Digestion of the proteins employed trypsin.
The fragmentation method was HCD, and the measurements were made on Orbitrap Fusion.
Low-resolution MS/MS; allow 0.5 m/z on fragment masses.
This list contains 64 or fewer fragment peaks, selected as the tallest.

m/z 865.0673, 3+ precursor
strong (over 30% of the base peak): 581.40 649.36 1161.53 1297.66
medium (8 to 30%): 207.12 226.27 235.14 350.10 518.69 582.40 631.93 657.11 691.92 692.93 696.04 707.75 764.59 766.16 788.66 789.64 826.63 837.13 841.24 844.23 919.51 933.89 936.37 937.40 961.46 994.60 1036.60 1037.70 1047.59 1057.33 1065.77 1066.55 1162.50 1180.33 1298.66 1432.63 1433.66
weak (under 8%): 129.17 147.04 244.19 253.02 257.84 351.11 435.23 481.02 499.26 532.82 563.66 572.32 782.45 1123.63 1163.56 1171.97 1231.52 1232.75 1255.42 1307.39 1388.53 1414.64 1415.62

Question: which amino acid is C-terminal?
Lysine [K].

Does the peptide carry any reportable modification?
No, nothing to report.

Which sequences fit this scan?
SFDLGSPKPGDETTPQGDSADEKSK
Match confidence: near certain

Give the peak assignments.
y1-H2O	129.17
y1	147.04
a2	207.12
b2	235.14
b3	350.10
b3 isotope	351.11
a4	435.23
y10²⁺	532.82
y11²⁺	581.40
y12²⁺	631.93
b14-H2O²⁺	707.75
y7	764.59
y9-NH3	919.51
y9	936.37
y9 isotope	937.40
b20²⁺	994.60
y20²⁺	1037.70
y21²⁺	1065.77
y11	1161.53
y11 isotope	1162.50
y23²⁺ or b23²⁺	1180.33
b14-H2O	1414.64
b14	1432.63
b14 isotope	1433.66

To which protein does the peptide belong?
Kalirin (Kalrn, A2CG49), residues 1771 to 1795.

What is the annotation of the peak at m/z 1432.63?
The peak at m/z 1432.63 belongs to b14, i.e. the first 14 residues (SFDLGSPKPGDETT), charge 1+.

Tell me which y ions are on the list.
y1, y7, y9, y10, y11, y12, y20 and y21.